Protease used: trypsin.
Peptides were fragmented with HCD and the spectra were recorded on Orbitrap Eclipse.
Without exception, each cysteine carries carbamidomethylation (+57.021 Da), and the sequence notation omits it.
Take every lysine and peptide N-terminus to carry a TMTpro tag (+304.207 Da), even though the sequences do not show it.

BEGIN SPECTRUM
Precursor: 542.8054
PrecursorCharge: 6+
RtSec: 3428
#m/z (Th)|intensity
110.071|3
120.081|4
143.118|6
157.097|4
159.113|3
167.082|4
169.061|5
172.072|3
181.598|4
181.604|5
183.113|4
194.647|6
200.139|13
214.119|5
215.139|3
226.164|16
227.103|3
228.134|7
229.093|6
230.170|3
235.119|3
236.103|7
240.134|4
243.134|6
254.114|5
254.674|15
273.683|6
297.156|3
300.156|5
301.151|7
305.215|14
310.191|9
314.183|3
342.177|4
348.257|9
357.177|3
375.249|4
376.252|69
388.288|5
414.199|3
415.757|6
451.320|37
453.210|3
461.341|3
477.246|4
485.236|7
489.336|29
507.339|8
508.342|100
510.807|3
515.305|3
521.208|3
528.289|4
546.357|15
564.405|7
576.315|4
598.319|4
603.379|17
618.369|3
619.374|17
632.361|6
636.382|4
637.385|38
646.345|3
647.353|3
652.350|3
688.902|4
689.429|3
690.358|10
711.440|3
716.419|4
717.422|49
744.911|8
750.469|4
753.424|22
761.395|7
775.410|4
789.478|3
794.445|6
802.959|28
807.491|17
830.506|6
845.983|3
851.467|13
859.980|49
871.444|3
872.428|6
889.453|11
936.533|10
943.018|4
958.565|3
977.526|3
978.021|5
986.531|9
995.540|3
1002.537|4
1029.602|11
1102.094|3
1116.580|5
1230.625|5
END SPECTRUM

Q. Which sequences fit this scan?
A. AIGGNIQAPHLEVNPSSVNIEGLEGK, 0.99

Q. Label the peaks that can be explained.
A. 110.071: Imm-H, 172.072: GN internal, 200.139: NI-CO internal, 214.119: VN internal, 215.139: LE-CO internal, 226.164: y1²⁺, 228.134: NI internal, 229.093: GGN internal, 235.119: PH internal, 243.134: LE internal, 254.674: y2²⁺, 297.156: QAP internal, 300.156: IEG internal, 301.151: SVN internal, 305.215: intact tag, 310.191: y3-H2O²⁺, 342.177: IGGN internal, 348.257: a1, 357.177: NIE internal, 376.252: b1, 414.199: NIEG internal, 451.320: y1, 461.341: a2, 477.246: PHLE internal, 485.236: PSSVN internal, 489.336: b2, 508.342: y2, 546.357: b3, 576.315: PHLEV internal, 598.319: PSSVNI internal, 603.379: b4, 619.374: y3-H2O, 632.361: b10²⁺, 637.385: y3, 688.902: b11²⁺, 689.429: a5, 690.358: PHLEVN internal, 717.422: b5, 744.911: b12-NH3²⁺, 750.469: y4, 753.424: b12²⁺, 789.478: y5-H2O, 794.445: b13-NH3²⁺, 802.959: b13²⁺, 807.491: y5, 830.506: b6, 851.467: b14-NH3²⁺, 859.980: b14²⁺, 936.533: y6, 943.018: b16-H2O²⁺, 958.565: b7, 986.531: b17-H2O²⁺, 995.540: b17²⁺, 1029.602: b8, 1102.094: b19²⁺

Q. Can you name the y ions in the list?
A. y1, y2, y3, y4, y5 and y6.